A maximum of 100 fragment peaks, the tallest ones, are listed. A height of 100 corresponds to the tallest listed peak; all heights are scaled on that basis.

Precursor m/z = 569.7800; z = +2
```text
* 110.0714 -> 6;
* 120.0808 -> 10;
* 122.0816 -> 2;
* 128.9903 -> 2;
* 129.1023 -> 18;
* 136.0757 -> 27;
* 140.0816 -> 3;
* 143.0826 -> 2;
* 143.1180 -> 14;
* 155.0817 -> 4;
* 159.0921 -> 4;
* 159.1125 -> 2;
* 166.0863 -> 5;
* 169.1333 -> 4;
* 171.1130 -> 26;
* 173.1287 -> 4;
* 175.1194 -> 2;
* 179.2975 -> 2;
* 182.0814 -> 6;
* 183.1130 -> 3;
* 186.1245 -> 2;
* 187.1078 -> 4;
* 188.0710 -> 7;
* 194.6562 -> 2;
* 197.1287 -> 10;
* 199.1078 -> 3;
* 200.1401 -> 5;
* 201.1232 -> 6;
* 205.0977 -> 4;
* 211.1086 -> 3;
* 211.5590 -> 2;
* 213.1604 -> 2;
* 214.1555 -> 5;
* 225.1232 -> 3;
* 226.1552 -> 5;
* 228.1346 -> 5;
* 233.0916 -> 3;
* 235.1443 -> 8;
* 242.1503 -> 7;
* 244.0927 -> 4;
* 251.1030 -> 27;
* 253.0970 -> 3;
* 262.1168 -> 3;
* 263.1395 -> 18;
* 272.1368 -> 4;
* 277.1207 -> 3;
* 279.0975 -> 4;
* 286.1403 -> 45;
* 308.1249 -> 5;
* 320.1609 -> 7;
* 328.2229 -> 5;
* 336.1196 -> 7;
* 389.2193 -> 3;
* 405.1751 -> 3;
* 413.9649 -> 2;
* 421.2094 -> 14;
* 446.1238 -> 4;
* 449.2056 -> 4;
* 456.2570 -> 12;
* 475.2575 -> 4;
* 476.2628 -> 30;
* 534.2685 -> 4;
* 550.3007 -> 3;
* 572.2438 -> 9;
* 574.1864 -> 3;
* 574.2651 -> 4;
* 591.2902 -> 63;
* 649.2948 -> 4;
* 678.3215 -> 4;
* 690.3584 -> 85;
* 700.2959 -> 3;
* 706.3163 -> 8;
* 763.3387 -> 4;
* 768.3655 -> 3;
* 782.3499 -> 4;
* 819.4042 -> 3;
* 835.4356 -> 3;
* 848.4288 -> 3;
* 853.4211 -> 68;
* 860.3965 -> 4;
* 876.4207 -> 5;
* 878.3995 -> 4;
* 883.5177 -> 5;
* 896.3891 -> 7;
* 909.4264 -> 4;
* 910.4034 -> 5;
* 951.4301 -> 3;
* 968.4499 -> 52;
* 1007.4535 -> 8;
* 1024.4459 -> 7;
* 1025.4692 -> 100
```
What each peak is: y1 166.0863 | y2 263.1395 | y3 320.1609 | y4 476.2628 | y5 591.2902 | y6 690.3584 | y7 853.4211 | y8 968.4499 | y9 1025.4692 | b2 171.1130 | b3 286.1403 | b4 449.2056 | b7 819.4042 | b8 876.4207 | y5-NH3 574.2651 | y8-NH3 951.4301 | y9-H2O 1007.4535 | a2 143.1180 | a4 421.2094 | a8 848.4288 | internal-GP 155.0817 | internal-DY-CO 251.1030 | internal-DR 272.1368 | internal-DY 279.0975 | internal-GDY 336.1196 | internal-YVDR 534.2685 | F immonium 120.0808 | Y immonium 136.0757
Top candidate: LGDYVDRGPF (near certain)
Monoisotopic mass: 1137.5455 Da; Mass error: -0.0 ppm; Explained intensity: 70%; Backbone bonds with an ion: 9 of 9; Measured neutral mass: 1137.545 Da

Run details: The sample is from Caenorhabditis elegans. Recorded for this sample: strain: syp-4::ha(ie29); gfp::cosa-1(meIs8); genotype: HA-tagged SYP-4, GFP-tagged COSA-1; material: meiotic nuclei from germline; time: young adult (48 hours after L1); medium: peptone-enriched nematode growth medium with E. coli OP50; treatment: bait: anti-HA antibody (SYP-4::HA); extract: anti-HA immunoprecipitation, in-gel digestion. Peptides were produced with chymotrypsin as the protease.